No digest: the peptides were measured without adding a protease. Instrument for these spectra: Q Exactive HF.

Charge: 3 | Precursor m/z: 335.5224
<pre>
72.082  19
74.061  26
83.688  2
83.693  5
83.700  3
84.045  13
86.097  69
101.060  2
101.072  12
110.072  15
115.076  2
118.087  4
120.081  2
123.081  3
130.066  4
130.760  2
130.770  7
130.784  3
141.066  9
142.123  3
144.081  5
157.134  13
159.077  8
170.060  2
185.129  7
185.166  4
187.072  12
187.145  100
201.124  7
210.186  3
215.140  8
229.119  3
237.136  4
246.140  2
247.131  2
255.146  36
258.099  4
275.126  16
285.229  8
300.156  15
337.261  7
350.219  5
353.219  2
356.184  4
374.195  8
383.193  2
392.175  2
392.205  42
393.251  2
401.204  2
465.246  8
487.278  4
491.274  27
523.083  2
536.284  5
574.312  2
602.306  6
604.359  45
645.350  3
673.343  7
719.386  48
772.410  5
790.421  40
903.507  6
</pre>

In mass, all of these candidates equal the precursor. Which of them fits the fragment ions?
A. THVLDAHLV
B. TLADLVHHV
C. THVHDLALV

B; TLADLVHHV. In terms of matched b and y ions, the counts are 2 for A, 11 for B and 2 for C.

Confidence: confident, 99%
Peak annotations:
72.082	imm. V
74.061	a1
86.097	imm. L/I
110.072	imm. H
118.087	y1
157.134	int(LA-CO)
159.077	int(AD-CO)
185.129	int(LA)
187.072	int(AD)
187.145	a2
201.124	int(DL-CO)
215.140	b2
229.119	int(DL)
237.136	y2-H2O
246.140	y4(2+)
247.131	int(HH-CO)
255.146	y2
275.126	int(HH)
300.156	int(LAD)
350.219	int(LVH)
374.195	y3-H2O
383.193	b4-H2O
392.205	y3
401.204	b4
465.246	int(DLVH)
487.278	int(LVHH)
491.274	y4
604.359	y5
719.386	y6
772.410	y7-H2O
790.421	y7
903.507	y8